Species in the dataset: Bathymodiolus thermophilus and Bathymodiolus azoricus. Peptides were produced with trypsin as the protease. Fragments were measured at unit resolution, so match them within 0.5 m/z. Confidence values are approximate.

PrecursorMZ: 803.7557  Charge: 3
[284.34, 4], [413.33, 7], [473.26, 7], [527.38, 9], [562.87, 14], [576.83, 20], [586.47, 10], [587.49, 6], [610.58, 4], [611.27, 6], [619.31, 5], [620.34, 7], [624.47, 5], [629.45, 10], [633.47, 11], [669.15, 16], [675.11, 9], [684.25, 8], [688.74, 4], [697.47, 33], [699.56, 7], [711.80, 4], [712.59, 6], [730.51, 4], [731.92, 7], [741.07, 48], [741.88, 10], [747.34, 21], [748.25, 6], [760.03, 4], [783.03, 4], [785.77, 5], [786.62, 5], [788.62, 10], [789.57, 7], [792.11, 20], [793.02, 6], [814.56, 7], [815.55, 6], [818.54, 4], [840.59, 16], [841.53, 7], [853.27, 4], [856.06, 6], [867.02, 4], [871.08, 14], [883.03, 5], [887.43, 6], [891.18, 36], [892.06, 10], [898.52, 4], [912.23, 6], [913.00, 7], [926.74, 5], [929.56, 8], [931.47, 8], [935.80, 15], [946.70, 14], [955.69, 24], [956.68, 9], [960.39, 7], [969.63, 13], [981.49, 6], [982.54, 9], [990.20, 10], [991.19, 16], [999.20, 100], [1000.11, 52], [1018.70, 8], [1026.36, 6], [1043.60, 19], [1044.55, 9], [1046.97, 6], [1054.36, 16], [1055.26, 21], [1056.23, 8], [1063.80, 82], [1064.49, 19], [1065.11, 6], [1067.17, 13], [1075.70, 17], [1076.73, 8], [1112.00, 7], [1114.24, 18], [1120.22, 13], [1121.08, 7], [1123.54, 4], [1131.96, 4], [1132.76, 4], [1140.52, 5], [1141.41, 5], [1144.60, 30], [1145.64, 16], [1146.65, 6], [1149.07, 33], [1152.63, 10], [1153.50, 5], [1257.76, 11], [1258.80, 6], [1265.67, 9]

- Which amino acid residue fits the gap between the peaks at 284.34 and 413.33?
  It works out to 128.99, which fits glutamate (E) (residue mass 129.04).

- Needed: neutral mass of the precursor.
  Using (m/z − 1.00728) × 3, the mass is 2408.245 Da.

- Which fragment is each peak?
  y18++ = 999.20, y19++ = 1063.80, b14++ = 741.07, y16++ = 891.18, y21++ = 1149.07, y10 = 1144.60, y17++ = 955.69, y13++ or y20+++ = 747.34, b11++ = 576.83, y9 = 1043.60, b20++ = 1075.70, y10 iso1 = 1145.64, y15++ = 840.59, y17-H2O++ = 946.70, y20++ = 1120.22, b12++ = 633.47, y11 = 1257.76, y5 = 586.47, b11 = 1152.63, y18-H2O++ = 990.20, y11++ or b6 = 629.45, b10++ = 527.38, b13-H2O++ = 675.11, y9 iso1 = 1044.55, b12 = 1265.67, b13++ = 684.25, y8 = 929.56, y4 = 473.26, y7 = 814.56, b4 = 413.33, y6 = 699.56, y11 iso1 = 1258.80, b16++ = 856.06, b6-H2O = 611.27, b11 iso1 = 1153.50, b3 = 284.34, b7 = 730.51

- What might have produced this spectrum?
  LGIESETGEHVLTNDDILNVIK
Confidence: secure

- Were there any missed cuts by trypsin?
  None present.

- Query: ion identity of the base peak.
  That peak, m/z 999.20, is y18++: the last 18 residues (SETGEHVLTNDDILNVIK), charge 2+.

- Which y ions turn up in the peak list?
  y4, y5, y6, y7, y8, y9, y10, y11, y15, y16, y17, y18, y19, y20 and y21.